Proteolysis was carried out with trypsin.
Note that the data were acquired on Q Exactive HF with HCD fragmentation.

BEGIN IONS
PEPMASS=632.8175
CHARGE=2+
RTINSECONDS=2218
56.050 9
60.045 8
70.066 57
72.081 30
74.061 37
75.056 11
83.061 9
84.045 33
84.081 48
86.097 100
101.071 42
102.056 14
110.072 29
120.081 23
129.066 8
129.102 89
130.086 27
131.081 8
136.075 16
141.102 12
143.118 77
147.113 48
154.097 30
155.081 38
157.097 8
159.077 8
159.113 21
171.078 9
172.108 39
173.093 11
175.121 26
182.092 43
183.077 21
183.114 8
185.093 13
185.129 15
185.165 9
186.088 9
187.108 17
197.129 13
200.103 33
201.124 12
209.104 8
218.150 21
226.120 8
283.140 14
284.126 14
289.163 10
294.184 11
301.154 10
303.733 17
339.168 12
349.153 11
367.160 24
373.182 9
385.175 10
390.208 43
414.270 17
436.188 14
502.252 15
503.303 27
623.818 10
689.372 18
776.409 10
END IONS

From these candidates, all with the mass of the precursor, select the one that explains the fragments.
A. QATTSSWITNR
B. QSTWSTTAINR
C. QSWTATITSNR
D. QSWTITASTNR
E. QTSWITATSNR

A = QATTSSWITNR. Matched b and y ions per candidate: 8 for A, 2 for B, 2 for C, 3 for D and 2 for E.

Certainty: 99%
Fragment annotation:
- 175.121: y1
- 289.163: y2
- 390.208: y3
- 503.303: y4
- 689.372: y5
- 776.409: y6
- 200.103: b2
- 301.154: b3
- 373.182: y3-NH3
- 182.092: b2-H2O
- 183.077: b2-NH3
- 283.140: b3-H2O
- 284.126: b3-NH3
- 385.175: b4-NH3
- 101.071: a1
- 172.108: a2
- 623.818: prec-H2O 2+
- 60.045: immonium S
- 74.061: immonium T
- 84.045: immonium Q-NH3
- 86.097: immonium L/I